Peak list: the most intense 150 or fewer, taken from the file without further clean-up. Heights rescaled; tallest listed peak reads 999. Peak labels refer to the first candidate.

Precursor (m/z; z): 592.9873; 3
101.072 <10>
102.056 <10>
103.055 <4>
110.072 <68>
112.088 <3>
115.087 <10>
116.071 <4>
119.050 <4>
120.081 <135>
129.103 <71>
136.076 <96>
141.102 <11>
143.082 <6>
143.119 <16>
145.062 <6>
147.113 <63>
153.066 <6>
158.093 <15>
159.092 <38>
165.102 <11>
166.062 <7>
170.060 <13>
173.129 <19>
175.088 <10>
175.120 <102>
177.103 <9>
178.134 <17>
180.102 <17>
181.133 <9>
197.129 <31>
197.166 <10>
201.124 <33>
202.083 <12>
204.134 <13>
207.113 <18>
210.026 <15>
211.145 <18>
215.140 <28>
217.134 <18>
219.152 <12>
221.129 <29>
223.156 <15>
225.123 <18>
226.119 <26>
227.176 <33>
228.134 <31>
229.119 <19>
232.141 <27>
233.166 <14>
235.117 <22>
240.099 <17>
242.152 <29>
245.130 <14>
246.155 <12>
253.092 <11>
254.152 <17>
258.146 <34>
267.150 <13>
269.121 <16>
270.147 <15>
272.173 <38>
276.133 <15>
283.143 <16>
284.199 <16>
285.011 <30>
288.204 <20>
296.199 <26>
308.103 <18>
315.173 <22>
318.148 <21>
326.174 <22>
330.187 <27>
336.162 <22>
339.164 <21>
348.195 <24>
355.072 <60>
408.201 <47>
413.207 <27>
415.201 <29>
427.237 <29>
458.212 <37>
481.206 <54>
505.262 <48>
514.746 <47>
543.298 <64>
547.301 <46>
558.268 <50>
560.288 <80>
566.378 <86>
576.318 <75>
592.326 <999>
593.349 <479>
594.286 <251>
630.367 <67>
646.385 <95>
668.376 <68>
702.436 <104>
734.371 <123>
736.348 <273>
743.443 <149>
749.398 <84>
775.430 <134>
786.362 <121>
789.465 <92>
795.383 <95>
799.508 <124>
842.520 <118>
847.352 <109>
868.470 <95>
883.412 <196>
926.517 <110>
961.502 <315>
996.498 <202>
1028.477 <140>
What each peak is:
175.120: y1 +R
576.318: y5
736.348: y6 +C(cam)
883.412: y7 +F
996.498: y8 +I
242.152: b2 +LQ
668.376: b6
158.093: y1-NH3
225.123: b2-NH3
101.072: immonium Q
112.088: immonium R-NH3
120.081: immonium F
Suggested sequence: LQINQAIIFC(cam)NSVTR
ID confidence: high, 99%
Alternatives: n/a
Chemical formula: C77H129N23O23S; Calculated mass: 1775.9352 Da; Backbone bonds with an ion: 7 of 14; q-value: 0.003; From protein: RNA helicase (BN1205_097040, B6K8Y9); Position in protein: 337-351; Organism: Toxoplasma gondii; Residues whose order the peaks leave open: L1-Q2, I3-A6, N11-T14

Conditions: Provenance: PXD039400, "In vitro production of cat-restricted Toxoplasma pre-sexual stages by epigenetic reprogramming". Species listed for the study: Homo sapiens and Toxoplasma gondii RH. Recorded for this sample: strain: RH AP2XII-1 mAID / AP2XI-2 mAID; material: infected human foreskin fibroblast cells; genotype: AP2XII-1 and AP2XI-2 conditional double knockdown (auxin-inducible degron); treatment: indole-3-acetic acid (AP2 depletion); time: 48 h; medium: DMEM with 10% fetal bovine serum. Protease: trypsin. MS/MS acquired on Q Exactive HF.